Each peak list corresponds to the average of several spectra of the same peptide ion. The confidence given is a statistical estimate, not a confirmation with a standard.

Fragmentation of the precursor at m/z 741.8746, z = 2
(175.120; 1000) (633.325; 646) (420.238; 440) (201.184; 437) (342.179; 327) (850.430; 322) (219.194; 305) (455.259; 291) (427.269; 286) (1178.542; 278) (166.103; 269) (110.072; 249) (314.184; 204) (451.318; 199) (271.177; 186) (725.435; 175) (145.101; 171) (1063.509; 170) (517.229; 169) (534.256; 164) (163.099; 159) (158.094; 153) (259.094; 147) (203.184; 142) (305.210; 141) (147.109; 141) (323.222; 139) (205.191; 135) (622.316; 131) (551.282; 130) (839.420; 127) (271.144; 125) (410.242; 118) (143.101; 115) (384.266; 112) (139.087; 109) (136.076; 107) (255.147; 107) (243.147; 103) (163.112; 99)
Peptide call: [+304.2054]-DMALDVPMMR
Certainty: firm, 99%
Share of listed intensity explained: 39% | From protein: ATP-dependent DNA helicase RecG (recG, P24230) | Protein positions: 283-292 | Order not fixed by the main ion series: L4-D5, P7-M9
Peak identities: y1+ = 175.120, y4+ = 534.256, y5+ = 633.325, y9+ = 1063.509, b1+ = 420.238, b2+ = 551.282, b3+ = 622.316, b5+ = 850.430, y1-NH3+ = 158.094, y4-NH3+ = 517.229, cleaved tag = 305.210

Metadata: The biological material was derived from Escherichia coli. Fragmentation was carried out by HCD.